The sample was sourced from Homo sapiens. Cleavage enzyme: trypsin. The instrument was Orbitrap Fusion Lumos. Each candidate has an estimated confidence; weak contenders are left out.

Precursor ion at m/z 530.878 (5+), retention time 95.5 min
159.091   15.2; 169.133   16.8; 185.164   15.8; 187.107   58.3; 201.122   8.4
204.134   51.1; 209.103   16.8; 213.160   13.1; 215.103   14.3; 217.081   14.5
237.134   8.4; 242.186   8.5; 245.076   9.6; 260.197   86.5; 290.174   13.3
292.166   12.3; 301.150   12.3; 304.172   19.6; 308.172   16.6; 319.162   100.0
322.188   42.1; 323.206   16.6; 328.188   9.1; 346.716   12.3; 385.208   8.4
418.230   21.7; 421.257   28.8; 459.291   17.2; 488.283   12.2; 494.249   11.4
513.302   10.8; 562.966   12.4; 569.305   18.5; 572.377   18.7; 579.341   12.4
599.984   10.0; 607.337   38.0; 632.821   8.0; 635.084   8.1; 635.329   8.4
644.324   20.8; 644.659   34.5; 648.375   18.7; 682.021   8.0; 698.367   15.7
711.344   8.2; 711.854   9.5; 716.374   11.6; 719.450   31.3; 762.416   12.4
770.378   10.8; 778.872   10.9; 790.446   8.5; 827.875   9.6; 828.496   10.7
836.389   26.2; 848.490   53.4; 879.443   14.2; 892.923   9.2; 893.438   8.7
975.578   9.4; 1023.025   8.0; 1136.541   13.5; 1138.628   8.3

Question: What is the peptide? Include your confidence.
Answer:
  LAHVWLDEYKEQYFSLRPDLK	firm, 99%

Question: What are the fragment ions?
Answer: 260.197: y2 | 828.496: y7 | 488.283: y8²⁺ | 1138.628: y9 | 698.367: y11²⁺ | 762.416: y12²⁺ | 562.966: y13³⁺ | 644.324: y15³⁺ | 682.021: y16³⁺ | 322.188: b3 | 421.257: b4 | 607.337: b5 | 304.172: b5²⁺ | 418.230: b7²⁺ | 242.186: y2-H2O | 579.341: a5 | 308.172: AHV internal | 494.249: AHVW internal | 159.091: W immonium | 644.659: y15³⁺ isotope

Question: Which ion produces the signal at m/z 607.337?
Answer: m/z: 607.337 | Ion: b5 | Description: the first 5 residues (LAHVW), charge 1+

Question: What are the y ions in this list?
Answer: y2, y7, y8, y9, y11, y12, y13, y15 and y16.

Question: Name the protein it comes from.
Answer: Polypeptide N-acetylgalactosaminyltransferase 11 (GALNT11, Q8NCW6), residues 402 to 422.